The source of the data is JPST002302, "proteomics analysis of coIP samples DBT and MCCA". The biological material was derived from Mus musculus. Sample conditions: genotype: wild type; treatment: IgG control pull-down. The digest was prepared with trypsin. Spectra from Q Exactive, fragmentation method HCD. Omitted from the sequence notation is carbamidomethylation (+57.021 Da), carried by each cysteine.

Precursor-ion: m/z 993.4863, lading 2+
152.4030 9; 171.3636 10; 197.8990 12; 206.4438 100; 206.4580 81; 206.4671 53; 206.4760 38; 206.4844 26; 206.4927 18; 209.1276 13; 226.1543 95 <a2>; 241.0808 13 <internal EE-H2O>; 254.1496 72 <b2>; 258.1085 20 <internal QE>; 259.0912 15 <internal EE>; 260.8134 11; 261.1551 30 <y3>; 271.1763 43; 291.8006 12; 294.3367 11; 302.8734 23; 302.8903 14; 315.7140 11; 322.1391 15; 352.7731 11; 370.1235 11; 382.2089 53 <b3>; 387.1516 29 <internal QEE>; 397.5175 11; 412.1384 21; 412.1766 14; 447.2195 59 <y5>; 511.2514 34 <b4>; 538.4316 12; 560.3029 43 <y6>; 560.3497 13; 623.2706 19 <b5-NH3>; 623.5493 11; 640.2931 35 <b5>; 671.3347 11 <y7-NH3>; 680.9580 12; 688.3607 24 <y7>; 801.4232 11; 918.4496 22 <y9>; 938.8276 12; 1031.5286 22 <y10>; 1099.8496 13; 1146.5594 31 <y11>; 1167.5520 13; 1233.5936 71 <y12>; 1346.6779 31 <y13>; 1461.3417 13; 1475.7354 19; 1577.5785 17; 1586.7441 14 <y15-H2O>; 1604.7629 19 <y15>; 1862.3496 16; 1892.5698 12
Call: [Delta:H(2)C(2)]-NLQEEISDLTEQLGEGGK (prob. 85%)
PTMs: an acetaldehyde adduct on the N-terminus; Calculated monoisotopic mass: 1984.9589 Da; Intensity explained: 51%; Backbone bonds with an ion: 12 of 17